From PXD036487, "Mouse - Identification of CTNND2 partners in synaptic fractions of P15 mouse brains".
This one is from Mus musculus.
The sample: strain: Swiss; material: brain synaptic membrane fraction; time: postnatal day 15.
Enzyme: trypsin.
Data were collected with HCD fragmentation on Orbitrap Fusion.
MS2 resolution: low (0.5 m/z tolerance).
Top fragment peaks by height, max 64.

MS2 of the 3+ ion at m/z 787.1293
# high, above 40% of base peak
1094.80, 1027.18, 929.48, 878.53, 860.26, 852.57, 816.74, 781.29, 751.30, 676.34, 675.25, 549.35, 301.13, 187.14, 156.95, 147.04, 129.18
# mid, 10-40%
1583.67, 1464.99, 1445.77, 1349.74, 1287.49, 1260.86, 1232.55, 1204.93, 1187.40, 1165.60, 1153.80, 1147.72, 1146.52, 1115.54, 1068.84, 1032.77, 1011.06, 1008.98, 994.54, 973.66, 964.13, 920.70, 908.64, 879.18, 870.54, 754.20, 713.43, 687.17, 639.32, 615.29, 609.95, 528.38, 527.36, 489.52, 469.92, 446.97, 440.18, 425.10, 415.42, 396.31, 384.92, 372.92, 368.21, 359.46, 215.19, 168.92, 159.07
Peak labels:
187.14 b2
852.57 y15^2+
675.25 y12^2+
129.18 y1-H2O
781.29 precursor-H2O^3+
301.13 b3
147.04 y1
878.53 y8
639.32 b6-NH3
973.66 y17^2+
1349.74 y12
687.17 y18^3+
440.18 y8^2+ or b8-H2O^2+
396.31 b4-H2O
159.07 a2
1445.77 y13-NH3
527.36 y5
1115.54 y20^2+
Putative peptide: EGNLELLKIPNFLHLTPVAIK
Estimated probability: 0.99
PTMs: none
Chemical formula: C111H183N27O29
Theoretical neutral mass: 2358.3675 Da
Precursor error: -0.6 ppm
Bond coverage: 9 of 20
Protein: Small ribosomal subunit protein mS35 (Mrps35, Q8BJZ4)
Precursor neutral mass: 2358.366 Da
Stretches of unproven order: E5-L6, L7-I9, P10-L13, H14-T16, P17-I20